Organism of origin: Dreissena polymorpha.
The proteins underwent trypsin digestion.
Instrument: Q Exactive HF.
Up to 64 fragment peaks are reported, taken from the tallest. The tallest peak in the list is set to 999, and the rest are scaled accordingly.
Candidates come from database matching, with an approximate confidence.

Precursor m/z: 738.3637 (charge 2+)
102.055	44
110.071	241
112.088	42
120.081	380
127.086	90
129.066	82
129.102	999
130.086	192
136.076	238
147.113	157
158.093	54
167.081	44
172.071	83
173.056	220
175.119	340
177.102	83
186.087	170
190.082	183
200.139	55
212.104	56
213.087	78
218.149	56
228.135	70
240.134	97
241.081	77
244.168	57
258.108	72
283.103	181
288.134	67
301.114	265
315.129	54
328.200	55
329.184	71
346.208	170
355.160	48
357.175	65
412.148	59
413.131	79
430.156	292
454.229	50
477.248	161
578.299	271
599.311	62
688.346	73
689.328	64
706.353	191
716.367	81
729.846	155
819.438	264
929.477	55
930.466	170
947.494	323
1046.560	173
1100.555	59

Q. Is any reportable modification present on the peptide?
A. No, nothing to report.

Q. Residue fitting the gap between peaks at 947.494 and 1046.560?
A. Gap 99.066: valine (V), residue mass 99.068.

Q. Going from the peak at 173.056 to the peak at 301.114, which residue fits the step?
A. The match is glutamine (Q): gap 128.058, residue mass 128.059.

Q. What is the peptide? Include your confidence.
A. DGQEVQLQTMQAK [99%]

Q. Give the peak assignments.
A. 102.055 imm E | 129.102 y1-H2O | 130.086 y1-NH3 | 147.113 y1 | 158.093 int. GQ-CO | 173.056 b2 | 186.087 int. GQ | 200.139 y2-H2O | 218.149 y2 | 228.135 int. VQ | 258.108 int. QE | 283.103 b3-H2O | 301.114 b3 | 315.129 int. GQE | 328.200 y3-H2O | 329.184 y3-NH3 | 346.208 y3 | 357.175 int. QEV | 412.148 b4-H2O | 413.131 b4-NH3 | 430.156 b4 | 477.248 y4 | 578.299 y5 | 688.346 y6-H2O | 689.328 y6-NH3 | 706.353 y6 | 729.846 precursor-NH3²⁺ | 819.438 y7 | 929.477 y8-H2O | 930.466 y8-NH3 | 947.494 y8 | 1046.560 y9

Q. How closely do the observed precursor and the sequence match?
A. Calculation gives m/z 738.3616, hence an error of +2.9 ppm.